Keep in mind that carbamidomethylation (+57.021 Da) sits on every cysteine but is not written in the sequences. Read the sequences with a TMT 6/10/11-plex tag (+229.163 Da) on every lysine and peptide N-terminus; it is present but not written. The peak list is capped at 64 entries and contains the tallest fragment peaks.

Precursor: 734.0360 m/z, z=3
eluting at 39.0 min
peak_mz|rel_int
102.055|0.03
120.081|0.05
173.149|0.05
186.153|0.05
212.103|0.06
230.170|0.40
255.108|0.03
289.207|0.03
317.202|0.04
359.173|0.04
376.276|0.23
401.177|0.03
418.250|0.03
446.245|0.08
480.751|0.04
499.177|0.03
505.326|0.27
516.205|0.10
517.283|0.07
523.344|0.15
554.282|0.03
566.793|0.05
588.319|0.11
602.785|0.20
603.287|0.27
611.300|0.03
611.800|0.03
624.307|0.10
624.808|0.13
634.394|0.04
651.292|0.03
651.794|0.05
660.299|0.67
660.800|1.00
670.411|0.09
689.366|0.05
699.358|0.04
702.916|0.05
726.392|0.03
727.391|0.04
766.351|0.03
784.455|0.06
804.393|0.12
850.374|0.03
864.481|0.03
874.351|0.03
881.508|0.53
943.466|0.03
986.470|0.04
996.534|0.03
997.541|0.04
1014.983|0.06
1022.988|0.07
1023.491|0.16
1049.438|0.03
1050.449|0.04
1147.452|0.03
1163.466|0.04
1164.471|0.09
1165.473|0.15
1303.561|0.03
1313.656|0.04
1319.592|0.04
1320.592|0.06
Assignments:
y1 376.276
y2 523.344
y3 670.411
y4 784.455
y5 881.508
y6 996.534
b1 317.202
b2 446.245
b3 517.283
b4 588.319
b5 689.366
b6 804.393
b7^2+ 480.751
b9^2+ 602.785
b10 1319.592
b10^2+ 660.299
y5-NH3 864.481
y8-H2O^2+ 611.800
b7-NH3 943.466
b10-H2O^2+ 651.292
a1 289.207
a2 418.250
internal PN 212.103
internal PNF 359.173
internal DRE 401.177
internal DRED 516.205
imm E 102.055
imm F 120.081
cleaved tag 230.170
b9^2+ isotope 603.287
b10^2+ isotope 660.800
y6 isotope 997.541
b10 isotope 1320.592
Call: SEAATDREDDPNFFK (0.99)
Modified residues: only the fixed ones; Precursor mass error: +0.5 ppm; Backbone bonds with an ion: 13 of 14; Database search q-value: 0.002; Organism: Rattus norvegicus; Order taken from the database: E8-D9

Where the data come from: Source organism: Rattus norvegicus. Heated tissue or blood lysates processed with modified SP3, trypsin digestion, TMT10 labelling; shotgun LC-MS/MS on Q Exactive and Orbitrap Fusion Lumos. Digested with trypsin. Spectra were acquired by HCD fragmentation.